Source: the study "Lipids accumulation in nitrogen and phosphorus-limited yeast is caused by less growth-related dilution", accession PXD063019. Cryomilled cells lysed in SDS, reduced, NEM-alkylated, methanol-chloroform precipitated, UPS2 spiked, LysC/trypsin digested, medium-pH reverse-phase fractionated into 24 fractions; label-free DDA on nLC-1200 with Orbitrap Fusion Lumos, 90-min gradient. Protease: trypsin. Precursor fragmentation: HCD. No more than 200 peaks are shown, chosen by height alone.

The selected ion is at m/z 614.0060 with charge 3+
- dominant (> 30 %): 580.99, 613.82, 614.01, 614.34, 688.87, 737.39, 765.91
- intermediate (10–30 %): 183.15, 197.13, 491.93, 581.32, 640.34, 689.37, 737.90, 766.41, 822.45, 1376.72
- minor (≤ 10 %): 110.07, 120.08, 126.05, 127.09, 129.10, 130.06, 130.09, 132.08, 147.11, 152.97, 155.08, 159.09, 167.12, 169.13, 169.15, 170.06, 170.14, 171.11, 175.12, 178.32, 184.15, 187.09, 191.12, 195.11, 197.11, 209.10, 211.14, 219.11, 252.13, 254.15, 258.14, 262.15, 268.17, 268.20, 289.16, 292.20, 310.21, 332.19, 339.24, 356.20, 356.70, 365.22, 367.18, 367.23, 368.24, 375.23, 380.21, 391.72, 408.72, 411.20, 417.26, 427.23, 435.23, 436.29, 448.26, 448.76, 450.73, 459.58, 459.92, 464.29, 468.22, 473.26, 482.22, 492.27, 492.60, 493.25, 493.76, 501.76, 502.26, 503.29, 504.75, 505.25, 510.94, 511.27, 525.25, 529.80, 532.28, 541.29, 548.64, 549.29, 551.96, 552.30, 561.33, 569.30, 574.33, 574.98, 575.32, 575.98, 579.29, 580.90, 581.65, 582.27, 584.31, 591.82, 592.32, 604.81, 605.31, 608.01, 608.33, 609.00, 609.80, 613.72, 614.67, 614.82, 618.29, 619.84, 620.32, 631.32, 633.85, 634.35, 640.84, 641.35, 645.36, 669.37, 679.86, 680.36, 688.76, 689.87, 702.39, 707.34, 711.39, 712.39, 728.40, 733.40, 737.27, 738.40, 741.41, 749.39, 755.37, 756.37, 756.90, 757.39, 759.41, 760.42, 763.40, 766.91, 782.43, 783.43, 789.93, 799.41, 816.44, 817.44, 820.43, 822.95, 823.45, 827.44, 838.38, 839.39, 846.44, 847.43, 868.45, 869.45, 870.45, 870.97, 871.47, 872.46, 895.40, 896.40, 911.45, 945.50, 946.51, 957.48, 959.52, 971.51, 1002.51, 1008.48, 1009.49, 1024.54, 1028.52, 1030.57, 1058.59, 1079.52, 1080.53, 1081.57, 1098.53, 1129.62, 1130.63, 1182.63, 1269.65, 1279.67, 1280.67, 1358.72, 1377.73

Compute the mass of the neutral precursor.
1838.996 Da, found by subtracting 1.00728 from the m/z and multiplying the difference by 3.

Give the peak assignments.
| m/z | ion |
|---|---|
| 175.12 | y1 |
| 262.15 | y2 |
| 375.23 | y3 |
| 503.29 | y4 |
| 574.33 | y5 |
| 711.39 | y6 |
| 356.20 | y6^2 |
| 782.43 | y7 |
| 391.72 | y7^2 |
| 448.26 | y8^2 |
| 1081.57 | y10 |
| 541.29 | y10^2 |
| 1182.63 | y11 |
| 591.82 | y11^2 |
| 1279.67 | y12 |
| 640.34 | y12^2 |
| 1376.72 | y13 |
| 688.87 | y13^2 |
| 737.39 | y14^2 |
| 765.91 | y15^2 |
| 510.94 | y15^3 |
| 822.45 | y16^2 |
| 548.64 | y16^3 |
| 870.97 | y17^2 |
| 580.99 | y17^3 |
| 197.13 | b2 |
| 310.21 | b3 |
| 367.23 | b4 |
| 464.29 | b5 |
| 561.33 | b6 |
| 945.50 | b10 |
| 1058.59 | b11 |
| 1129.62 | b12 |
| 633.85 | b13^2 |
| 669.37 | b14^2 |
| 733.40 | b15^2 |
| 532.28 | y10-H2O^2 |
| 1358.72 | y13-H2O |
| 679.86 | y13-H2O^2 |
| 756.90 | y15-H2O^2 |
| 292.20 | b3-H2O |
| 169.13 | a2 |
| 339.24 | a4 |
| 436.29 | a5 |
| 608.01 | precursor-H2O^3 |
| 614.01 | precursor^3 |
| 127.09 | internal-GP-CO |
| 155.08 | internal-GP |
| 167.12 | internal-PP-CO |
| 171.11 | internal-LG |
| 183.15 | internal-PL-CO |
| 195.11 | internal-PP |
| 209.10 | internal-AH |
| 211.14 | internal-PL |
| 252.13 | internal-GPP |
| 268.17 | internal-PLG |
| 365.22 | internal-PLGP |
| 482.22 | internal-PPTGE |
| 110.07 | imm. H |
| 170.14 | a2 isotope |
| 184.15 | internal-PL-CO isotope |
| 356.70 | y6^2 isotope |
| 368.24 | b4 isotope |
| 448.76 | y8^2 isotope |
| 511.27 | y15^3 isotope |
| 581.32 | y17^3 isotope |
| 581.65 | y17^3 2nd isotope |
| 592.32 | y11^2 isotope |
| 608.33 | precursor-H2O^3 isotope |
| 614.34 | precursor^3 isotope |
| 614.67 | precursor^3 2nd isotope |
| 634.35 | b13^2 isotope |
| 640.84 | y12^2 isotope |
| 641.35 | y12^2 2nd isotope |
| 680.36 | y13-H2O^2 isotope |
| 689.37 | y13^2 isotope |
| 689.87 | y13^2 2nd isotope |
| 712.39 | y6 isotope |
| 737.90 | y14^2 isotope |
| 738.40 | y14^2 2nd isotope |
| 766.41 | y15^2 isotope |
| 766.91 | y15^2 2nd isotope |
| 783.43 | y7 isotope |
| 822.95 | y16^2 isotope |
| 823.45 | y16^2 2nd isotope |
| 871.47 | y17^2 isotope |
| 946.51 | b10 isotope |
| 1130.63 | b12 isotope |
| 1280.67 | y12 isotope |
| 1377.73 | y13 isotope |

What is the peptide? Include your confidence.
1) VPLGPPPTGELAHAQLSR: 99%